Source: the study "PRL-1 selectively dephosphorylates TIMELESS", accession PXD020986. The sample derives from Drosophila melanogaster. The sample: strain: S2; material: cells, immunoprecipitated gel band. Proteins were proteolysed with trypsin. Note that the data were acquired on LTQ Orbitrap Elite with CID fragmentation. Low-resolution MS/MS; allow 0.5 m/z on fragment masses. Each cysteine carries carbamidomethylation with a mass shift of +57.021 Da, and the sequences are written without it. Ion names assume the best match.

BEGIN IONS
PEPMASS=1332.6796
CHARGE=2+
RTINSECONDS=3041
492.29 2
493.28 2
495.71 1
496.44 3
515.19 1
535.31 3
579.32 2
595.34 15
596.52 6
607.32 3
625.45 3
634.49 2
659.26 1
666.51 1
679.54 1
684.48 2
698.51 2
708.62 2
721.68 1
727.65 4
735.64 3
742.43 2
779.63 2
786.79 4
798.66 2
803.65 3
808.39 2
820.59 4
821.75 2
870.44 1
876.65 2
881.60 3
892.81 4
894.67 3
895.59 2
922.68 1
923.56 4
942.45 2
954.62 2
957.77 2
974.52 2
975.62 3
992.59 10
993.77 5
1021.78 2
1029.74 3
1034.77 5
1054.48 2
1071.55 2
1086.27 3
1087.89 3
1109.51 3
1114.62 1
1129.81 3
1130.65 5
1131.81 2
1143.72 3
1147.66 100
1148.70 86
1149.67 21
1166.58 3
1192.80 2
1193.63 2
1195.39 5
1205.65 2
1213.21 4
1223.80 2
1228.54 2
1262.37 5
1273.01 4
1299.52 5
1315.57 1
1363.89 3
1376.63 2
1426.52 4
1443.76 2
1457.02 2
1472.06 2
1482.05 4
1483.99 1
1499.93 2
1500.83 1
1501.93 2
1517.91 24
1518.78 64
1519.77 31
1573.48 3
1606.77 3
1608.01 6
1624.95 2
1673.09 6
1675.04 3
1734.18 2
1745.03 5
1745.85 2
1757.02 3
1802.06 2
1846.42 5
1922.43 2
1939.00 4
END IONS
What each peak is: 496.44 b4, 595.34 y5, 607.32 b5-NH3, 803.65 b7-NH3, 820.59 b7, 821.75 b7 iso1, 974.52 b9-H2O, 975.62 b9-NH3, 992.59 b9, 993.77 b9 iso1, 1130.65 y10-NH3, 1131.81 y10-NH3 iso1, 1143.72 b11-NH3, 1147.66 y10, 1148.70 y10 iso1, 1517.91 b14, 1673.09 y15
Possible peptides:
* FFNSKPVTAPAELDPPKTEPPEPR (very likely, 90%)
Mods: none
Molecular formula: C122H186N30O37
Error: -5.6 ppm
Share of listed intensity explained: 46%
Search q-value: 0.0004
Protein match: Period circadian protein (per, P07663)
Residues: 626-649
Stretches of unproven order: F1-S4, K5-V7, T8-A9, P10-D14, P15-E19, P20-R24